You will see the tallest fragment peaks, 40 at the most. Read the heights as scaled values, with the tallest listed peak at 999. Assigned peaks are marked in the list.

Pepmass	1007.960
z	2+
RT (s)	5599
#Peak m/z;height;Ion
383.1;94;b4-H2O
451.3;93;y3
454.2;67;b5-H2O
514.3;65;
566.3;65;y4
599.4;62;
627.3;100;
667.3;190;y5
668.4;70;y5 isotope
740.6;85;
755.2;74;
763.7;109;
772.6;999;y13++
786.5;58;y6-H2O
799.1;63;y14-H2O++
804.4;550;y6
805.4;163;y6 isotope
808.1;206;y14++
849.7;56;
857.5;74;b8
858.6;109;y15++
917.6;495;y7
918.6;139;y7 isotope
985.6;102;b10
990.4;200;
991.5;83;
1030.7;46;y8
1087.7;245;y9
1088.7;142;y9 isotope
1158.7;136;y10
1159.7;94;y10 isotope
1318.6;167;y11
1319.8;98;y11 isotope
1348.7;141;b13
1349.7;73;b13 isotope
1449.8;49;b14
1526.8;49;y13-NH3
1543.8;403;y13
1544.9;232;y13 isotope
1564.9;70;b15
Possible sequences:
1. (pyro)-QGMTAPQC(cam)AGIIHTDFER [99%]
Monoisotopic mass: 2013.9037 Da | Bonds covered: 12 of 17 | Protein: Ribosome-binding ATPase YchF (ychF, A0A0H3K6X1) | Species: Staphylococcus aureus | Observed mass: 2013.905 Da

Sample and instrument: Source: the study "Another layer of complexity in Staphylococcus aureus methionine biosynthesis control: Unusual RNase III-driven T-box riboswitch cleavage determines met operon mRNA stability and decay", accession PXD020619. Material from Staphylococcus aureus subsp. aureus str. Newman was analysed. The sample was digested using trypsin. Frag. method: CID. Fragment masses are of low resolution, good to about 0.5 m/z.